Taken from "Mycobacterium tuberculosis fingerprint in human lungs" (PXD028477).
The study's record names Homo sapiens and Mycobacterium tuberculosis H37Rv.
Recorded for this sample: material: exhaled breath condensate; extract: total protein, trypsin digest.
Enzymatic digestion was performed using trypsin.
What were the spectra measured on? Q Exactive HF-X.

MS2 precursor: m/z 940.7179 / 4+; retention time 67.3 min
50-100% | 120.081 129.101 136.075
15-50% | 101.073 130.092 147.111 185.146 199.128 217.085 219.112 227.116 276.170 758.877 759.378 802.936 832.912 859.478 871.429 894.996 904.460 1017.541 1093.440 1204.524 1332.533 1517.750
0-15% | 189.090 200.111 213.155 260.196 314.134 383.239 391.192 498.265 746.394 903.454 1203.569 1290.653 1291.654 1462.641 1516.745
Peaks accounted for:
120.081 imm. F
129.101 y1-18
136.075 imm. Y
147.111 y1
219.112 internal-AF
276.170 b2
383.239 y3
391.192 b3
498.265 y4
746.394 b13^2
802.936 b14^2
859.478 b15^2
871.429 y7
894.996 b16^2
1093.440 y8
1332.533 y10-17
1462.641 y11
Call: FKDLGEENFKALVLIAFAQYLQQC[+119.0041]PFEDHVK, possible